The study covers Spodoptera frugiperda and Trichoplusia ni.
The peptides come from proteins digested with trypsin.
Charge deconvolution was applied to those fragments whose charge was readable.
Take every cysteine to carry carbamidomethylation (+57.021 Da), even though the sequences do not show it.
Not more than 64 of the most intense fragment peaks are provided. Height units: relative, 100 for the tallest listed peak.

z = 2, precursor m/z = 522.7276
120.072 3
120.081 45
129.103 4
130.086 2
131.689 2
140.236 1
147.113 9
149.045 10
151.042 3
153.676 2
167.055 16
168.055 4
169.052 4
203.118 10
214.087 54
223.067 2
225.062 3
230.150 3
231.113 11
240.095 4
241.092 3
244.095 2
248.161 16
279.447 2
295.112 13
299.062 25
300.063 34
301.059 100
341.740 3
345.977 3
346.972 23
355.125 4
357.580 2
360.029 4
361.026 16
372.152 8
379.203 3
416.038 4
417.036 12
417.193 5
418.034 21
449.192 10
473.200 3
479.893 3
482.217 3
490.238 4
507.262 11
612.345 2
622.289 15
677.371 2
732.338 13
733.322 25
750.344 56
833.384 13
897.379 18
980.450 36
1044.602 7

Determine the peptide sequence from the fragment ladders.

At charge 2+, a precursor m/z of 522.7276 gives a neutral mass of 1043.441 Da.

The y-ion series, read from the C-terminus, with a start of 19.018 (water plus a proton):
y1 147.113: +128.095 = K
y2 248.161: +101.048 = T
y3 379.203: +131.042 = M
y4 507.262: +128.059 = Q
y5 622.289: +115.027 = D
y6 750.344: +128.055 = Q
y7 897.379: +147.035 = M(+15.99)
Remaining mass between the last y ion and MH+: 147.07 = F

It matches FM[+15.9949]QDQMTK, which is 1043.442 Da by calculation.

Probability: 0.99
Fragment matches:
mz,ion
750.344,y6
120.081,immonium F
733.322,y6-NH3
897.379,y7
248.161,y2
622.289,y5
732.338,y6-H2O
833.384,y7-CH4SO
295.112,b2
231.113,b2-CH4SO
507.262,y4
449.192,y7^2
147.113,y1
372.152,internal QDQ
417.193,y7-CH4SO^2
129.103,y1-H2O
490.238,y4-NH3
379.203,y3
230.150,y2-H2O
130.086,y1-NH3